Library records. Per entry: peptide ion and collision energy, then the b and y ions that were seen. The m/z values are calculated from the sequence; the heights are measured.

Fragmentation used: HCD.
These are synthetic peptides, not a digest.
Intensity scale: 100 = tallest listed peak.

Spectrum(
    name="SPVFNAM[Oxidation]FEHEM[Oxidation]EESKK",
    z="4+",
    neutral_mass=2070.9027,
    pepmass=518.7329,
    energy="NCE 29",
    peak_list={655.290: (100, "y10^2+"), 728.808: (39, "y11^2+"), 616.309: (37, "b6"), 185.092: (33, "b2"), 821.348: (31, "y13^2+"), 764.326: (31, "y12^2+"), 545.272: (27, "b5"), 517.235: (22, "y8^2+"), 596.924: (20, "y14^3+"), 284.160: (19, "b3"), 581.756: (18, "y9^2+"), 894.882: (17, "y14^2+"), 509.887: (15, "y12^3+"), 147.113: (15, "y1"), 431.229: (14, "b4"), 362.240: (12, "y3"), 662.297: (8, "y16^3+"), 491.282: (7, "y4"), 486.208: (7, "y11^3+"), 629.947: (6, "y15^3+"), 767.360: (6, "y6"), 448.705: (6, "y7^2+"), 896.403: (5, "y7"), 620.325: (5, "y5"), 1033.462: (4, "y8"), 726.800: (4, "b12^2+"), 653.282: (4, "b11^2+"), 547.901: (4, "y13^3+"), 763.344: (4, "b7")}
)

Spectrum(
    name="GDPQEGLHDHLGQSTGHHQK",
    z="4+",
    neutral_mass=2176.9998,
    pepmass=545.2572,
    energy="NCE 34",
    peak_list={546.781: (100, "y10^2+"), 707.358: (33, "y6"), 412.230: (33, "y3"), 173.056: (33, "b2"), 606.311: (27, "y5"), 147.113: (26, "y1"), 615.310: (22, "y11^2+"), 794.390: (20, "y7"), 979.470: (20, "y9"), 549.289: (17, "y4"), 490.239: (16, "y9^2+"), 594.287: (15, "y16^3+"), 741.353: (14, "y13^2+"), 669.324: (14, "y18^3+"), 697.315: (13, "b7"), 551.273: (12, "y15^3+"), 410.543: (9, "y11^3+"), 275.171: (9, "y2"), 354.183: (7, "y6^2+")}
)

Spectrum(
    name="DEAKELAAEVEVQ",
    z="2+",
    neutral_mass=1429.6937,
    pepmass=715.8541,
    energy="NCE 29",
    peak_list={147.076: (100, "y1"), 246.145: (68, "y2"), 957.452: (48, "b9"), 1185.563: (30, "b11"), 479.230: (27, "b9^2+"), 1056.521: (19, "b10"), 828.410: (17, "b8"), 757.373: (16, "b7"), 528.764: (16, "b10^2+"), 686.336: (14, "b6"), 245.077: (9, "b2"), 573.251: (9, "b5"), 375.187: (7, "y3"), 1284.632: (7, "b12"), 593.285: (6, "b11^2+"), 474.256: (6, "y4"), 414.709: (4, "b8^2+"), 316.114: (3, "b3"), 444.209: (3, "b4"), 603.298: (2, "y5"), 658.341: (2, "y12^2+"), 674.336: (2, "y6"), 745.373: (1, "y7"), 642.820: (1, "b12^2+"), 379.190: (1, "b7^2+"), 858.457: (1, "y8")}
)

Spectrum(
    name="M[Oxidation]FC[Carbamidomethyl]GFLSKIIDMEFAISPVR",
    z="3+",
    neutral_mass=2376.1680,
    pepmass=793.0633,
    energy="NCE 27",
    peak_list={458.272: (100, "y4"), 789.462: (90, "y7"), 642.393: (90, "y6"), 571.356: (86, "y5"), 918.504: (59, "y8"), 175.119: (56, "y1"), 1164.572: (50, "y10"), 1042.039: (38, "y18^2+"), 371.240: (28, "y3"), 1277.656: (26, "y11"), 664.823: (24, "b11^2+"), 1049.545: (24, "y9"), 295.111: (24, "b2"), 494.225: (22, "b8^2+"), 960.459: (19, "b16^2+"), 455.142: (19, "b3"), 962.024: (19, "y17^2+"), 550.767: (15, "b9^2+"), 1115.574: (15, "y19^2+")}
)

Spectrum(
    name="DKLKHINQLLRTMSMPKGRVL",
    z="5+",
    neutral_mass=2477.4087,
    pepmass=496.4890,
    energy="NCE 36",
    peak_list={444.293: (100, "y4"), 669.441: (83, "y6"), 335.224: (69, "y6^2+"), 665.377: (57, "y17^3+"), 572.388: (53, "y5"), 581.996: (44, "y15^3+"), 560.319: (37, "b14^3+"), 531.308: (29, "b13^3+"), 619.690: (26, "y16^3+"), 872.490: (23, "y15^2+"), 244.129: (17, "b2"), 839.975: (16, "b14^2+"), 132.102: (16, "y1"), 357.213: (14, "b3"), 751.439: (13, "y13^2+"), 622.367: (10, "b5"), 489.280: (10, "b8^2+"), 694.897: (9, "y12^2+"), 485.308: (9, "b4"), 487.628: (7, "b12^3+"), 368.229: (7, "b6^2+"), 543.981: (7, "y14^3+"), 638.355: (7, "y11^2+"), 463.600: (7, "y12^3+"), 815.468: (7, "y14^2+"), 425.251: (6, "b7^2+"), 501.295: (6, "y13^3+"), 887.513: (5, "y8"), 796.459: (5, "b13^2+"), 929.032: (5, "y16^2+"), 680.415: (4, "b11^2+"), 545.822: (4, "b9^2+"), 286.698: (3, "y5^2+"), 730.938: (3, "b12^2+"), 509.780: (3, "y9^2+"), 311.687: (3, "b5^2+"), 231.170: (3, "y2"), 400.744: (3, "y7^2+"), 387.271: (2, "y3")}
)